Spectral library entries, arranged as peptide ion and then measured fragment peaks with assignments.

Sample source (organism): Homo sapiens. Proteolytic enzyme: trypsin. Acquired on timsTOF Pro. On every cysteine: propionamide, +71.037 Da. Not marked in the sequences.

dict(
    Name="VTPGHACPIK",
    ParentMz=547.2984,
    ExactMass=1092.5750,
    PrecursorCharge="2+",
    peaks=[(260.198, 26, "y2"), (264.144, 22), (265.132, 15), (290.120, 15), (292.144, 62, "int(PGH)"), (294.126, 38), (312.670, 17), (316.138, 15), (335.145, 13), (335.184, 39), (339.241, 23, "y3-18"), (346.159, 26), (357.202, 20), (357.250, 196, "y3"), (360.188, 104), (363.179, 144, "int(PGHA)"), (365.142, 43), (370.201, 274, "y6^2+"), (375.181, 37), (382.193, 23), (383.148, 95, "int(HAC)"), (385.192, 56, "int(CPI)"), (393.189, 31, "int(TPGH)"), (398.711, 127, "y7^2+"), (403.177, 20), (403.702, 15), (406.742, 14), (410.712, 25), (411.718, 28), (412.175, 34), (421.172, 16), (428.234, 23), (430.220, 15), (432.201, 148), (434.182, 16), (438.235, 58), (440.171, 87, "int(GHAC)"), (447.238, 979, "y8^2+"), (460.231, 23), (460.249, 17), (466.185, 32), (468.165, 52), (474.207, 18), (475.747, 22), (476.249, 25), (480.749, 23), (481.244, 15), (488.754, 28, "y9-18^2+"), (497.762, 197, "y9^2+"), (502.755, 80), (509.230, 178), (511.247, 13), (513.286, 16, "y4-18"), (519.215, 40), (520.199, 15), (529.249, 27), (531.294, 314, "y4"), (533.244, 20), (533.291, 40), (537.226, 460, "int(PGHAC)"), (538.288, 34, "prec-18^2+"), (563.295, 14, "b6"), (566.285, 16), (593.286, 64), (594.281, 14), (602.333, 323, "y5"), (611.301, 14), (614.297, 15), (620.260, 25), (622.310, 14), (632.320, 16), (634.279, 137, "int(PGHACP)"), (638.273, 52), (648.256, 43), (648.277, 14), (650.304, 39), (694.314, 17), (717.354, 20), (719.334, 27, "b7-18"), (719.365, 116), (721.338, 18), (729.368, 15), (730.353, 20), (737.338, 76, "b7"), (739.391, 343, "y6"), (747.359, 293), (765.372, 60), (788.438, 15), (796.411, 411, "y7"), (796.436, 32), (798.406, 27), (806.400, 46), (830.393, 18), (848.407, 54), (875.453, 64), (893.464, 1000, "y8"), (893.495, 15), (947.489, 20, "b9"), (950.480, 14), (994.520, 26, "y9")]
)
Certainty: almost certain

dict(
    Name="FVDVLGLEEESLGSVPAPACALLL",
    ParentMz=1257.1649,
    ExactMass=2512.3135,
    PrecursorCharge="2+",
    peaks=[(309.157, 20), (337.191, 40), (343.146, 23), (359.175, 47, "int(CAL)"), (362.172, 33, "b3"), (414.180, 42, "int(APAC)"), (429.315, 16), (454.247, 15), (461.232, 25, "b4"), (472.261, 43, "int(CALL)"), (475.256, 14), (477.246, 74), (498.297, 13), (511.238, 27), (527.264, 109, "int(PACAL)"), (529.268, 15), (545.282, 22), (546.327, 15, "a5"), (574.322, 89, "b5"), (576.310, 17), (576.324, 16), (582.270, 87, "int(PAPACA)"), (603.354, 65, "y5"), (610.306, 24), (617.398, 14), (631.348, 60, "b6"), (640.350, 85, "int(PACALL)"), (642.345, 13), (648.306, 13), (669.369, 15), (675.357, 14), (695.356, 295), (698.355, 14), (701.364, 16), (713.367, 25), (720.360, 25), (726.420, 22, "b7-18"), (740.354, 16), (744.425, 137, "b7"), (756.428, 14), (771.444, 357, "y7"), (779.403, 14), (780.441, 44), (794.421, 24), (808.440, 193), (827.386, 24), (873.471, 92, "b8"), (885.427, 23), (902.415, 15), (903.447, 26), (907.504, 54), (921.490, 26), (921.528, 43), (926.526, 26), (938.471, 41), (939.532, 1000, "y9"), (939.565, 14), (953.479, 15), (976.527, 24), (991.506, 15), (1002.517, 78, "b9"), (1017.509, 16), (1026.015, 48), (1033.543, 18), (1038.599, 122, "y10"), (1051.555, 30), (1053.554, 20), (1055.572, 17), (1077.556, 14), (1078.527, 24), (1079.510, 14), (1125.631, 52, "y11"), (1126.559, 18), (1131.555, 101, "b10"), (1135.576, 49), (1182.644, 108, "y12"), (1182.681, 15), (1183.601, 24), (1183.657, 120, "y12 M+1"), (1191.600, 17), (1191.629, 17), (1192.607, 38), (1200.580, 27, "b11-18"), (1218.582, 57, "b11"), (1219.601, 24), (1296.741, 14), (1308.615, 14), (1313.658, 117, "b12-18"), (1331.674, 94, "b12"), (1370.691, 16, "b13-18"), (1382.783, 14, "y14"), (1388.684, 81, "b13"), (1459.726, 17), (1475.728, 31, "b14"), (1476.729, 35, "b14 M+1"), (1538.768, 30), (1556.784, 248, "b15-18"), (1559.816, 26), (1574.793, 82, "b15"), (1575.823, 20)]
)
Certainty: almost certain

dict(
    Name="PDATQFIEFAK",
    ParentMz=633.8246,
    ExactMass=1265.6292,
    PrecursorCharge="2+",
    peaks=[(231.110, 177), (251.152, 172), (284.127, 228, "b3"), (285.126, 178), (327.202, 149), (354.195, 131), (365.217, 250, "y3"), (367.160, 129, "b4-18"), (385.173, 161, "b4"), (387.203, 125), (390.199, 160), (391.203, 581), (401.213, 187), (402.199, 144), (451.237, 188), (482.245, 131), (483.265, 120, "y8-18^2+"), (486.774, 128), (494.264, 481, "y4"), (505.215, 180), (509.249, 167), (513.228, 257, "b5"), (518.264, 155, "int(QFIE)"), (519.722, 120), (520.235, 130), (530.195, 135), (537.269, 180, "int(FIEF)"), (537.299, 130), (542.225, 119), (549.279, 121), (561.297, 198), (572.318, 171), (573.976, 143), (579.291, 174), (584.283, 172), (584.801, 135), (592.826, 240), (593.325, 518), (598.254, 133), (599.320, 312), (600.332, 496), (602.342, 164), (604.264, 154), (607.343, 494, "y5"), (615.778, 126), (619.301, 118), (620.327, 121), (624.378, 173), (624.820, 1000, "prec-18^2+"), (624.853, 149), (625.308, 128, "prec-17^2+"), (626.319, 170), (626.386, 120), (636.411, 281), (639.408, 161), (642.296, 171, "b6-18"), (648.301, 164), (648.353, 148), (651.316, 183), (660.299, 495, "b6"), (665.346, 162), (666.339, 261), (690.355, 172), (690.425, 146), (699.404, 118), (700.411, 168), (709.350, 122), (710.406, 119), (722.354, 129), (754.417, 494, "y6"), (761.418, 133), (788.357, 164), (789.345, 126), (794.456, 256), (808.421, 135), (814.457, 430), (820.423, 124), (822.414, 142), (825.479, 176), (858.470, 152), (861.412, 136), (878.451, 889), (882.474, 472, "y7"), (889.411, 406), (902.433, 205, "b8"), (927.532, 135), (931.510, 165), (966.535, 148), (983.489, 121), (983.524, 450, "y8"), (991.522, 252), (1015.582, 133), (1037.532, 130, "y9-17"), (1050.502, 179), (1054.554, 583, "y9"), (1151.595, 166, "y10-18"), (1153.543, 137), (1169.579, 722, "y10"), (1170.576, 804, "y10 M+1"), (1171.598, 220)]
)
Certainty: almost certain